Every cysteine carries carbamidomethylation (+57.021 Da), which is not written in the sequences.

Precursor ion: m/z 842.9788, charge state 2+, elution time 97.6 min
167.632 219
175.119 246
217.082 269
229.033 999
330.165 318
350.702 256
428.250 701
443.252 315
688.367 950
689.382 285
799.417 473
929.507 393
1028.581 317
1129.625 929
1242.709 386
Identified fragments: 217.082 b2; 330.165 b3; 428.250 y4; 443.252 b4; 688.367 y6; 929.507 y8; 1028.581 y9; 1129.625 y10; 1242.709 y11
Suggested sequence: ESILLTVIQPYPSPK
Confidence: 0.99
Modified residues: none; Formula: C79H129N17O23; Error: -1.0 ppm; Intensity explained: 65%; Backbone bonds with an ion: 8 of 14; Protein: FERM and PDZ domain-containing protein 4 (FRMPD4, Q14CM0); Organism: Homo sapiens; Neutral mass: 1683.943 Da; Order taken from the database: E1-S2, I8-Q9, P10-Y11, P12-K15

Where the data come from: Source organism: Homo sapiens. Experimental condition: material: frontal cortex; clinical group: Alzheimer's disease. Proteolysis was carried out with trypsin. Mass spectrometer Orbitrap Eclipse, fragmentation HCD.